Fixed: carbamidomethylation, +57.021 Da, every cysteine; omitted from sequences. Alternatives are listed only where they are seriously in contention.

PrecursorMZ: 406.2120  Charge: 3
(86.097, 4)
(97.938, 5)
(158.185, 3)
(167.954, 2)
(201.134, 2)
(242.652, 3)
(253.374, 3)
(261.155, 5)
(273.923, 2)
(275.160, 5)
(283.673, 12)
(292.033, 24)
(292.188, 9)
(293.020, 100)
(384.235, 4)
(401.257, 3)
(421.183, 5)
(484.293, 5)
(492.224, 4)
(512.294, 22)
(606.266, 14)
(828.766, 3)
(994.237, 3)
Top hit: LRNQVNACNK
Match confidence: firm, 99%
Lower-ranked matches: none found
Molecular formula: C48H85N19O16S
Calculated monoisotopic mass: 1215.6142 Da
Mass error: -0.1 ppm
Cleavages seen: 6 of 9
Precursor neutral mass: 1215.614 Da
Interpreted peaks:
261.16  y2
421.18  y3
492.22  y4
606.27  y5
384.24  b3
512.29  b4
86.10  immonium L/I

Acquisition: Origin (species): Nematostella vectensis. Proteolysis: trypsin. MS used: Q Exactive. Where isotope peaks gave a fragment's charge, it was converted to its singly charged m/z.